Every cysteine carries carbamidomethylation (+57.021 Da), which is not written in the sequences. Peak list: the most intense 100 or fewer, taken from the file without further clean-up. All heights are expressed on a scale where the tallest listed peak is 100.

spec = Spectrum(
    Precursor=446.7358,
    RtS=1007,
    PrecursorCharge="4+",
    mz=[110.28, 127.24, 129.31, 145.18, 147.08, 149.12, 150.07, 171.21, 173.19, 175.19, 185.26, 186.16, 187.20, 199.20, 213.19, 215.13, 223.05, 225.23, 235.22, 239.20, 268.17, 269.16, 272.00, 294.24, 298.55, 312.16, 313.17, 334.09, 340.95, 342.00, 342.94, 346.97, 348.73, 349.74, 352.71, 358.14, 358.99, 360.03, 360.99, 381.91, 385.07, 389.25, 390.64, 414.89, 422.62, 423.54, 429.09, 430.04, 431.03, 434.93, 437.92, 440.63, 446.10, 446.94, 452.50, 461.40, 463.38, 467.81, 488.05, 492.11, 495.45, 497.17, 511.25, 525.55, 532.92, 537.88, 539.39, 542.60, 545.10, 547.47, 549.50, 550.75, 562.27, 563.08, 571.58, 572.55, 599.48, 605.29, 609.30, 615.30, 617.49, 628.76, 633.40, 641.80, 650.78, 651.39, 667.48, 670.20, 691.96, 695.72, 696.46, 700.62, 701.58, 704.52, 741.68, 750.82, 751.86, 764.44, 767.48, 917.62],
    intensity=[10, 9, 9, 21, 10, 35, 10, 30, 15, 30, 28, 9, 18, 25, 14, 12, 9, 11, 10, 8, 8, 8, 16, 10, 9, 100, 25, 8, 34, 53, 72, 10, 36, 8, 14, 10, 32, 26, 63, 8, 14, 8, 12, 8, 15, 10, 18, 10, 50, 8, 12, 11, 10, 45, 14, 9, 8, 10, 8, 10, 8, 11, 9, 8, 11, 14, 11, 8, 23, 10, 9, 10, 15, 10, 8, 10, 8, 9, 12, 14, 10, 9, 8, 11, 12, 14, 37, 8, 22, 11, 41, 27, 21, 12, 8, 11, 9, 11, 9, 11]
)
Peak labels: 110.28 imm H; 145.18 a2; 173.19 b2; 175.19 y1; 268.17 b3-H2O; 312.16 y2; 348.73 y6++; 545.10 b11++; 599.48 y5; 650.78 y12++; 696.46 y6; 700.62 y13++; 767.48 y7
Peptide call: ATLVVGTHTHAPTADHR
Estimated confidence: firm
Molecular formula: C76H122N26O24; Mass error: +0.9 ppm; Bonds covered: 8 of 16

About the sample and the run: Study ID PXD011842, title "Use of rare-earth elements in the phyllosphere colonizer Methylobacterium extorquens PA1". Taxon: Methylorubrum extorquens PA1. Experimental condition: strain: PA1; material: bacterial cells. Proteins were digested with trypsin. Setup: Orbitrap Fusion, HCD. Fragment masses are of low resolution, good to about 0.5 m/z.